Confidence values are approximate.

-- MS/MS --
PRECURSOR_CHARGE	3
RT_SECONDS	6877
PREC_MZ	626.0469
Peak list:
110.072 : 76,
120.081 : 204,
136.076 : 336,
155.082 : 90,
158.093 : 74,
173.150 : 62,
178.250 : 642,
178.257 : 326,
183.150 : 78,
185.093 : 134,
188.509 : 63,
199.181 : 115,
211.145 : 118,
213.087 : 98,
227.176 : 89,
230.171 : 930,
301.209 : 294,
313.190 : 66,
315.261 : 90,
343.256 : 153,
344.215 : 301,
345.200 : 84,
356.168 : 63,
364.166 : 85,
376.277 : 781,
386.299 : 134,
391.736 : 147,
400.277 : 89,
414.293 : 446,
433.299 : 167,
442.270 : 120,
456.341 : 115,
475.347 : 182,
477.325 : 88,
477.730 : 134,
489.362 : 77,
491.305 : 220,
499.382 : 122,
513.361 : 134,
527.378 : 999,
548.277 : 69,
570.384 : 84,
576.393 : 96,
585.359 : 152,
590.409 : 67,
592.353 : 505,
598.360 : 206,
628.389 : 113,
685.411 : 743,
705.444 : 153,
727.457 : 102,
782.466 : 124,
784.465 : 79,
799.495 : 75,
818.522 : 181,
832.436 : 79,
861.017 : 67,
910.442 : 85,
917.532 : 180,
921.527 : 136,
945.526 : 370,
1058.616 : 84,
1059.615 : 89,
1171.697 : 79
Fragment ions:
y1 +K[+229.1629]: 376.28
y2 +D: 491.31
y3 +T: 592.35
y4 +I: 705.44
y5 +L: 818.52
b1 +[+229.1629]-I: 343.26
b2 +L: 456.34
b3 +N: 570.38
b4 +D: 685.41
b5 +P: 782.47
b6 +Y: 945.53
b7 +I: 1058.62
b8 +L: 1171.70
y4-18^2+: 344.22
a1: 315.26
a6: 917.53
Y immonium: 136.08
whole tag: 230.17
b7 isotope: 1059.62
Match: [+229.1629]-ILNDPYILITDK[+229.1629] (confidence 99%)
Formula: C82[13C]8H148N16[15N]2O24 | Matched intensity: 44% | Backbone bonds with an ion: 11 of 11 | Neutral mass: 1875.119 Da | Order not shown by the fragments: none

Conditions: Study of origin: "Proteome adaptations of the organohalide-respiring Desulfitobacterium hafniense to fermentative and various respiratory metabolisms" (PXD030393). Origin (species): Desulfitobacterium hafniense DCB-2. Experimental condition: strain: DCB-2; material: cells; extract: OFF-Gel peptide fraction; fraction: 01. The proteins underwent trypsin digestion. The instrument in this experiment was Orbitrap Fusion Lumos; ions were fragmented by HCD.